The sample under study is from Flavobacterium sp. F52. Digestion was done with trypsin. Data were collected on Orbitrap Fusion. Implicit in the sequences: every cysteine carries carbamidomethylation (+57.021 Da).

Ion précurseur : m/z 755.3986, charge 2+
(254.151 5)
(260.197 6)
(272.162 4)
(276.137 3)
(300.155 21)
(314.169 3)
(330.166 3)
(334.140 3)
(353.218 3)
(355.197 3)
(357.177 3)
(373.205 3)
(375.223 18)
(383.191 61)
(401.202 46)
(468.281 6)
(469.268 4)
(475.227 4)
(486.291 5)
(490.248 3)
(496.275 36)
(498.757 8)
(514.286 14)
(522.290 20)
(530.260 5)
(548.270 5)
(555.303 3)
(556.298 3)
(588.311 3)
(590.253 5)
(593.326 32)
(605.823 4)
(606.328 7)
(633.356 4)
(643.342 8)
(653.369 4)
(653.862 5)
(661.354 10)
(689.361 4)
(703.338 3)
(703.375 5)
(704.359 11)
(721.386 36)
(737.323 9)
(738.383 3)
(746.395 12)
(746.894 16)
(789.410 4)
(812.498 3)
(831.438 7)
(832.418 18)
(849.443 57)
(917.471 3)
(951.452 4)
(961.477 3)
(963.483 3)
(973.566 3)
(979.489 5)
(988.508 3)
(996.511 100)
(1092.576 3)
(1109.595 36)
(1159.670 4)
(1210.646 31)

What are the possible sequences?
DALTLFQQAFDLK
Confidence: high, 99%
Other candidates: none found

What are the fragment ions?
  260.20 y2
  375.22 y3
  522.29 y4
  593.33 y5
  721.39 y6
  849.44 y7
  996.51 y8
  498.76 y8(2+)
  1109.60 y9
  555.30 y9(2+)
  1210.65 y10
  605.82 y10(2+)
  300.16 b3
  401.20 b4
  514.29 b5
  661.35 b6
  789.41 b7
  917.47 b8
  988.51 b9
  703.38 y6-18
  704.36 y6-17
  831.44 y7-18
  832.42 y7-17
  979.49 y8-17
  490.25 y8-17(2+)
  1092.58 y9-17
  383.19 b4-18
  496.28 b5-18
  643.34 b6-18
  272.16 a3
  373.21 a4
  486.29 a5
  633.36 a6
  746.40 prec-18(2+)
  334.14 int. AFD
  475.23 int. FQQA
  606.33 y10(2+)+i
  746.89 prec-18(2+)+i